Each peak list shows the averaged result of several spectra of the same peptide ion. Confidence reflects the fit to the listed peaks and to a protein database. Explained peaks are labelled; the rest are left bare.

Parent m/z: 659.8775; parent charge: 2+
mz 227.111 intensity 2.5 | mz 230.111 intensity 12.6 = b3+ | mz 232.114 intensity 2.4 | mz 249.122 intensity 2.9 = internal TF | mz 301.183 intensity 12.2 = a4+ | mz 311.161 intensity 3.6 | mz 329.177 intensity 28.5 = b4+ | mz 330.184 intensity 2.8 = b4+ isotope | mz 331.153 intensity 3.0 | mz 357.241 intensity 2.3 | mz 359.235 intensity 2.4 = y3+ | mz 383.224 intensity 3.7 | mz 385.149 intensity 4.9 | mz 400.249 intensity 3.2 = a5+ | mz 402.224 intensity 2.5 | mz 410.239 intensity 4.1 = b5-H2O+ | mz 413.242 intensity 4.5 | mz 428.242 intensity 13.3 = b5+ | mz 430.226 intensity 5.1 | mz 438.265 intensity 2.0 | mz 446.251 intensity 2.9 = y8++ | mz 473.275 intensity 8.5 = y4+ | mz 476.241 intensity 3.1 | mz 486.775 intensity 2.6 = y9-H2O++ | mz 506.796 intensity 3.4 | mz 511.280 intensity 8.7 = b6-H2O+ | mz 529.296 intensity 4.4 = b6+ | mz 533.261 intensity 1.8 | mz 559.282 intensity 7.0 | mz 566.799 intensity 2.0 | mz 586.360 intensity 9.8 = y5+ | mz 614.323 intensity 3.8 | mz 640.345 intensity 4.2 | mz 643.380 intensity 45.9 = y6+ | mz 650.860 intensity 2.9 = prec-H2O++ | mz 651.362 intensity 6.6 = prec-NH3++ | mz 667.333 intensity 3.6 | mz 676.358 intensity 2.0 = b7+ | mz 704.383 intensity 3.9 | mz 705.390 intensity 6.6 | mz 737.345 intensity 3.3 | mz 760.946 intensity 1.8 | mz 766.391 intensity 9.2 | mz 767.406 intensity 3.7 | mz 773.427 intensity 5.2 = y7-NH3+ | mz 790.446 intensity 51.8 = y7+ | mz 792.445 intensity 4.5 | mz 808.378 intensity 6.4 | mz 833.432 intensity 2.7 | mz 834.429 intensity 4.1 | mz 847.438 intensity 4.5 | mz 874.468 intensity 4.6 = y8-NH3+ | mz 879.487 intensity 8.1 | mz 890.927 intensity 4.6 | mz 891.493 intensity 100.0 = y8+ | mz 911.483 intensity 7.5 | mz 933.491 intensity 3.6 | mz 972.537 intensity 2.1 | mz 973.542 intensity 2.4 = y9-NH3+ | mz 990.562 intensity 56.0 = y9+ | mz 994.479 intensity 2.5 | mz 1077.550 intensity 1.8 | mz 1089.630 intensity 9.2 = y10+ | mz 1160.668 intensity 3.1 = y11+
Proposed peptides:
  TGAVVTFGLNALR (confidence 0.99)
Chemical formula: C59H99N17O17
Intensity explained: 74%
Bonds covered: 9 of 12

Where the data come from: Source organism: Zea mays. Fragmentation = CID.